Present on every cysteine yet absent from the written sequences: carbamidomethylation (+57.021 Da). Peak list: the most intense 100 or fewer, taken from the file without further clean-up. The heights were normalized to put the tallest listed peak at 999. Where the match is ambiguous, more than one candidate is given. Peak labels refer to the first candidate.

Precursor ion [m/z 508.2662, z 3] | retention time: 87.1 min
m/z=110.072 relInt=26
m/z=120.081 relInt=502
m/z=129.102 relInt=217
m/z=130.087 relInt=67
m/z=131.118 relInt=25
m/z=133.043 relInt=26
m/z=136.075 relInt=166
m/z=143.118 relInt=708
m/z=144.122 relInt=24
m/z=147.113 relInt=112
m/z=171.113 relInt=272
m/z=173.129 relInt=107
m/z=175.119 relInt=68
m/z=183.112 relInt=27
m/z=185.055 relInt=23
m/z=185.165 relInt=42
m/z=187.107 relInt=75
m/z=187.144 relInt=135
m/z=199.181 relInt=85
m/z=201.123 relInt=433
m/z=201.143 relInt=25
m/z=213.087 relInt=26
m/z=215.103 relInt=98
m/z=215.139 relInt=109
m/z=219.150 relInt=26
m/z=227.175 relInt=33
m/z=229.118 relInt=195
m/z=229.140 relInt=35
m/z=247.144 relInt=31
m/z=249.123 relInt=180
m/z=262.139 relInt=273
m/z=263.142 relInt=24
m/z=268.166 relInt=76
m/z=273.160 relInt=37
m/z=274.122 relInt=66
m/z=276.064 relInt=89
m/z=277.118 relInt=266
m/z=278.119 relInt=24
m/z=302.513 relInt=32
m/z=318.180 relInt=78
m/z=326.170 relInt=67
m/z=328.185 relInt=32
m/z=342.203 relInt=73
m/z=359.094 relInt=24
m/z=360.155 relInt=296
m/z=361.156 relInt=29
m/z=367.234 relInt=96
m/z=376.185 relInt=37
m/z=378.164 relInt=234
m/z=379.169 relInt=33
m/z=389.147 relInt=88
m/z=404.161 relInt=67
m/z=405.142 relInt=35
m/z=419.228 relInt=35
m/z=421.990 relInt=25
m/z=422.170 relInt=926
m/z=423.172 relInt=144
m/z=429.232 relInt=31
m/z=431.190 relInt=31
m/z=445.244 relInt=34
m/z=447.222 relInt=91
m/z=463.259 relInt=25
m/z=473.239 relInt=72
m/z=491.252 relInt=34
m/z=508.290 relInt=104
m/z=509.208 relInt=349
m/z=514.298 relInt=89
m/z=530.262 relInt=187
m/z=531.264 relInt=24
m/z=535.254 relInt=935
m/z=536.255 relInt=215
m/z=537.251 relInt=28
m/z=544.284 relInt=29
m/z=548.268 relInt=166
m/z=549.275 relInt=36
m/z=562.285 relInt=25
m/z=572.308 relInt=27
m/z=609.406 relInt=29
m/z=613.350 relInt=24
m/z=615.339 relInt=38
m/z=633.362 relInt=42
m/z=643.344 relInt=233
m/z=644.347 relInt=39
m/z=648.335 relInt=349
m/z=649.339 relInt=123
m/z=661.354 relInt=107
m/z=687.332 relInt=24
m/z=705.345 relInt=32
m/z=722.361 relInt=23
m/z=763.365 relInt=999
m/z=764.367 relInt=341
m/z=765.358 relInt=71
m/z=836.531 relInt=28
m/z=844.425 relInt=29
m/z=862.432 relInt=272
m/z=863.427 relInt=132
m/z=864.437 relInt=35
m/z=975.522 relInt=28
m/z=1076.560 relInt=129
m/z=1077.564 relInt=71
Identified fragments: 147.113 y1 | 262.139 y2 | 422.170 y3 | 535.254 y4 | 648.335 y5 | 763.365 y6 | 862.432 y7 | 975.522 y8 | 1076.560 y9 | 171.113 b2 | 318.180 b3 | 447.222 b4 | 548.268 b5 | 661.354 b6 | 129.102 y1-H2O | 130.087 y1-NH3 | 404.161 y3-H2O | 405.142 y3-NH3 | 844.425 y7-H2O | 530.262 b5-H2O | 643.344 b6-H2O | 143.118 a2 | 419.228 a4 | 633.362 a6 | 187.107 int. VD-CO | 187.144 int. TL-CO | 199.181 int. II-CO | 201.123 int. DI-CO | 215.103 int. VD | 215.139 int. TL | 219.150 int. VF-CO | 227.175 int. II | 229.118 int. DI | 247.144 int. VF | 249.123 int. FE-CO | 274.122 int. IC | 276.064 int. CD | 277.118 int. FE | 328.185 int. LVD | 342.203 int. DII | 360.155 int. FET-H2O | 376.185 int. VFE | 378.164 int. FET | 389.147 int. ICD | 429.232 int. TLVD | 491.252 int. FETL | 120.081 immonium F | 133.043 immonium C(cam) | 144.122 a2 13C | 263.142 y2 13C | 278.119 int. FE 13C | 361.156 int. FET-H2O 13C | 379.169 int. FET 13C | 423.172 y3 13C | 531.264 b5-H2O 13C | 536.255 y4 13C | 549.275 b5 13C | 644.347 b6-H2O 13C | 649.339 y5 13C | 764.367 y6 13C | 1077.564 y9 13C
Best match: AVFETLVDIICDK, 99%
Mods: only the fixed ones
Elemental formula: C68H111N15O22S
Precursor error: +1.2 ppm
Explained intensity: 83%
Cleavages seen: 11 of 12
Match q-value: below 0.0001
Order taken from the database: A1-V2

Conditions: Sample species: Nasonia vitripennis. Peptides were produced with trypsin as the protease. For these measurements the instrument was Q Exactive HF.